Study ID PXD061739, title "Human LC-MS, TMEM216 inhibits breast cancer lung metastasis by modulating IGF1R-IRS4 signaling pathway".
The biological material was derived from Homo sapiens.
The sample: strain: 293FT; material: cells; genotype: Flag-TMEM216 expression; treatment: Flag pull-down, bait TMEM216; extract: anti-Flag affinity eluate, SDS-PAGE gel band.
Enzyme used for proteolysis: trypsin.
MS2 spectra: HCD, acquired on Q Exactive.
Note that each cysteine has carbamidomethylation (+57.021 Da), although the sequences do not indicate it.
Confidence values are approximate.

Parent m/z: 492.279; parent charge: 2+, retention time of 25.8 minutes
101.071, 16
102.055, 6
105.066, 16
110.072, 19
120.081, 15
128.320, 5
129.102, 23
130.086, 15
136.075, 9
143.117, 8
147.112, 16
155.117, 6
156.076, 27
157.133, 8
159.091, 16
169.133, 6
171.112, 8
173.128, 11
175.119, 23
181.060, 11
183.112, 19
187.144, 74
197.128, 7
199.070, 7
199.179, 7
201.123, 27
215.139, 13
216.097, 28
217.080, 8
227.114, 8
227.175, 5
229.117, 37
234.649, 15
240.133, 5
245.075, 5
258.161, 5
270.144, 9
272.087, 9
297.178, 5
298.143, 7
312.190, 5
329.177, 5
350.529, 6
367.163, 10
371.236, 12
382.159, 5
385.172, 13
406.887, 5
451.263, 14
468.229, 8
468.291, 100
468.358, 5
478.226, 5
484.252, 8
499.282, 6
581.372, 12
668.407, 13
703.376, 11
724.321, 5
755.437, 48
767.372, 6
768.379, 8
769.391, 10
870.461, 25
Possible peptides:
1. LDSSLPPVR (confidence 0.99)
Theoretical neutral mass: 982.5447 Da
Share of listed intensity explained: 38%
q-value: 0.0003
Protein's organism: Homo sapiens
Peak identities: 175.119 -> y1 | 201.123 -> a2 | 229.117 -> b2 | 234.649 -> y4^2 | 298.143 -> b3-H2O | 371.236 -> y3 | 385.172 -> b4-H2O | 451.263 -> y4-NH3 | 468.291 -> y4 | 581.372 -> y5 | 668.407 -> y6 | 755.437 -> y7 | 870.461 -> y8